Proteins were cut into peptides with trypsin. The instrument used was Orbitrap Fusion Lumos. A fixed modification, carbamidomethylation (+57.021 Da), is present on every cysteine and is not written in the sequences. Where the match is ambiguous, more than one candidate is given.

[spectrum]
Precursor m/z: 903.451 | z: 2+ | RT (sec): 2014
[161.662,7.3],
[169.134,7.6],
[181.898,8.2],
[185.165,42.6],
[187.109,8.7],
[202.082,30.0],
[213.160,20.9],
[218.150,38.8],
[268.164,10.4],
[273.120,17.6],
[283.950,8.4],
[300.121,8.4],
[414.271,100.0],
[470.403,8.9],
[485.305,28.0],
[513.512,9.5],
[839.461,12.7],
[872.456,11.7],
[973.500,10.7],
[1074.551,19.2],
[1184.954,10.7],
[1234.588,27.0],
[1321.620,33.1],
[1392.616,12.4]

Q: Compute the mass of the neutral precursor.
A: Neutral mass = 2 × (m/z − 1.00728) = 1804.887 Da.

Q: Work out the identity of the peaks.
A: a2 (185.17); internal SN (202.08); b2 (213.16); y2 (218.15); internal APV (268.16); internal SNA (273.12); y4 (414.27); y5 (485.31); y8 (872.46); y9 (973.50); y10 (1074.55); y11 (1234.59); y12 (1321.62); b13 (1392.62)

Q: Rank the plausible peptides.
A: VISNASCTTNCLAPVAK
Conf.: near certain

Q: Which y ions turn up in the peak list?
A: y2, y4, y5, y8, y9, y10, y11 and y12.

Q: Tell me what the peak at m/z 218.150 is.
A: Assignment for m/z 218.150: y2, i.e. the last 2 residues (AK), charge 1+.

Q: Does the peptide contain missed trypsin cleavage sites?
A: Count: 0.

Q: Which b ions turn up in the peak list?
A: b2 and b13.